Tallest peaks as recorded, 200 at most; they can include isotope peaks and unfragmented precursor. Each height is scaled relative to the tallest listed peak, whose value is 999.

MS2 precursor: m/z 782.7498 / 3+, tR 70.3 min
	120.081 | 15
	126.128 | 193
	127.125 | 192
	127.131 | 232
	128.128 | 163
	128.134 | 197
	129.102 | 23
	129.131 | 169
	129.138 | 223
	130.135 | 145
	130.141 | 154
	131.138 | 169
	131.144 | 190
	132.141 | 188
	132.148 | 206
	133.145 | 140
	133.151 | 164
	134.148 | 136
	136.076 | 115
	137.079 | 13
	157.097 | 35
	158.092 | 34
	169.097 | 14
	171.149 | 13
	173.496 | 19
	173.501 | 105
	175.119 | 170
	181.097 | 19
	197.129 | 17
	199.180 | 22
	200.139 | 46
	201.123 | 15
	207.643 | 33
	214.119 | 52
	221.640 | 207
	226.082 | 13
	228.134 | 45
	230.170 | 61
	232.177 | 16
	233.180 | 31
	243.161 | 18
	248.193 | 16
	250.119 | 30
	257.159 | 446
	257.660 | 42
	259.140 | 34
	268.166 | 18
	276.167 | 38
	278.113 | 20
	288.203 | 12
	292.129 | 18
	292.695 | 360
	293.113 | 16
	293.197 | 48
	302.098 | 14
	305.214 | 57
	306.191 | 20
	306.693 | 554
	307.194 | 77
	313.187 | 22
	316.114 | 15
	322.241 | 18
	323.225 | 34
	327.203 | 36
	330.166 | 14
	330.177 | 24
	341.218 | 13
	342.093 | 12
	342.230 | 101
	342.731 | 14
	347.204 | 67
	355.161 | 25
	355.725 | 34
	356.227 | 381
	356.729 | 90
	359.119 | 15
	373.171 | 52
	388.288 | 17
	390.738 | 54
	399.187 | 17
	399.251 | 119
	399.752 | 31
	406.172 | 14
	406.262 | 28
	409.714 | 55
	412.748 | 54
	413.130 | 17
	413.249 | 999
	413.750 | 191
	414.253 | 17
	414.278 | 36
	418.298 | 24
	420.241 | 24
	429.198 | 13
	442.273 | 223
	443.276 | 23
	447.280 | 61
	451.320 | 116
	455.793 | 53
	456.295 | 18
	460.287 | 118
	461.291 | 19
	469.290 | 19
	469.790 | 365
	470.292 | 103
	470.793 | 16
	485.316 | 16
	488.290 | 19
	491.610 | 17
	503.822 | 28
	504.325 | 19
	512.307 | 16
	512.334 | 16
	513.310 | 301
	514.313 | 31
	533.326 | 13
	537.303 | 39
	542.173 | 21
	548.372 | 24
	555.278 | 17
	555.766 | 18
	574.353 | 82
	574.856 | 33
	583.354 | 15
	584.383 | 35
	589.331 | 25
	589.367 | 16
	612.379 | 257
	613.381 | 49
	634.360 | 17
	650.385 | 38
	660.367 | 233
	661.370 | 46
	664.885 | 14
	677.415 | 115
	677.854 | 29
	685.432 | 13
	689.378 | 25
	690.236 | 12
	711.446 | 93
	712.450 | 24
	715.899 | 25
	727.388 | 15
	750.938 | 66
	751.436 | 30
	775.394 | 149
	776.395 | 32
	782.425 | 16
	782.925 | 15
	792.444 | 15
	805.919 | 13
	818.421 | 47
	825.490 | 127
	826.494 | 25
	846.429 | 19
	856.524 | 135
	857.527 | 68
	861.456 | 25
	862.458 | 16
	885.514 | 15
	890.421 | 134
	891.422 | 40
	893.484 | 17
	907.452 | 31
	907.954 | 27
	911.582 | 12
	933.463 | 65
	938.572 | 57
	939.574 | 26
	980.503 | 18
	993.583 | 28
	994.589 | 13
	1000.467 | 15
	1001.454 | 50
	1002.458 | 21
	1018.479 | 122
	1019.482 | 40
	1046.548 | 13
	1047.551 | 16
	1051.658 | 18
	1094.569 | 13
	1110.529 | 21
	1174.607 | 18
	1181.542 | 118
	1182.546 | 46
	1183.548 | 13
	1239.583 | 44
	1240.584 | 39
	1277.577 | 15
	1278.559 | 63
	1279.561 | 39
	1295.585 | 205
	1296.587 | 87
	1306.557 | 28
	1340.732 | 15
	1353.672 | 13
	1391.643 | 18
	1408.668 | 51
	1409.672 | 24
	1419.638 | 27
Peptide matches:
1. [TMTpro]-HAVVNLINYQDDAELATR: very high
PTMs: a TMTpro tag on the N-terminus
Chemical formula: C96[13C]7H165N27[15N]2O33
Theoretical neutral mass: 2345.2300 Da
Share of listed intensity explained: 75%
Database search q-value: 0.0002
Source protein: Catenin beta-1 (Ctnnb1, Q9WU82)
Species: Rattus norvegicus
Observed mass: 2345.228 Da
Labelled peaks: 126.128 tag reporter, 127.125 tag reporter, 127.131 tag reporter, 128.128 tag reporter, 128.134 tag reporter, 129.131 tag reporter, 129.138 tag reporter, 130.135 tag reporter, 130.141 tag reporter, 131.138 tag reporter, 131.144 tag reporter, 132.141 tag reporter, 132.148 tag reporter, 133.145 tag reporter, 133.151 tag reporter, 134.148 tag reporter, 136.076 Y immonium, 137.079 Y immonium iso1, 158.092 y(1)-NH3, 175.119 y(1), 200.139 internal NL-CO, 214.119 internal VN, 221.640 b(1)^2, 228.134 internal NL, 250.119 internal NY-CO, 257.159 b(2)^2, 257.660 b(2)^2 iso1, 259.140 y(2)-NH3, 276.167 y(2), 278.113 internal NY, 292.129 internal YQ, 302.098 internal DDA, 305.214 cleaved tag, 306.693 b(3)^2, 307.194 b(3)^2 iso1, 313.187 internal VVN, 316.114 internal DAE, 327.203 internal VNL, 330.177 y(3)-NH3, 341.218 internal NLI, 347.204 y(3), 356.227 b(4)^2, 356.729 b(4)^2 iso1, 359.119 internal QDD, 406.172 internal NYQ, 413.249 b(5)^2, 413.750 b(5)^2 iso1, 414.253 b(5)^2 iso2, 414.278 a(1), 429.198 internal DAEL, 442.273 b(1), 443.276 b(1) iso1, 460.287 y(4), 461.291 y(4) iso1, 469.790 b(6)^2, 470.292 b(6)^2 iso1, 470.793 b(6)^2 iso2, 485.316 a(2), 513.310 b(2), 514.313 b(2) iso1, 574.353 b(8)-H2O^2, 574.856 b(8)-H2O^2 iso1, 583.354 b(8)^2, 584.383 a(3), 589.331 y(5), 612.379 b(3), 613.381 b(3) iso1, 660.367 y(6), 661.370 y(6) iso1, 664.885 b(9)^2, 711.446 b(4), 712.450 b(4) iso1, 775.394 y(7), 776.395 y(7) iso1, 825.490 b(5), 826.494 b(5) iso1, 890.421 y(8), 891.422 y(8) iso1, 938.572 b(6), 939.574 b(6) iso1, 1000.467 y(9)-H2O, 1001.454 y(9)-NH3, 1002.458 y(9)-NH3 iso1, 1018.479 y(9), 1019.482 y(9) iso1, 1051.658 b(7), 1181.542 y(10), 1182.546 y(10) iso1, 1183.548 y(10) iso2, 1277.577 y(11)-H2O, 1278.559 y(11)-NH3, 1279.561 y(11)-NH3 iso1, 1295.585 y(11), 1296.587 y(11) iso1, 1391.643 y(12)-NH3, 1408.668 y(12), 1409.672 y(12) iso1

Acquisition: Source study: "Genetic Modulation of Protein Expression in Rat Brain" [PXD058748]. Biological source: Rattus norvegicus. Experimental condition: material: whole brain. Digested with trypsin. How were the spectra acquired? On Orbitrap Fusion, using HCD.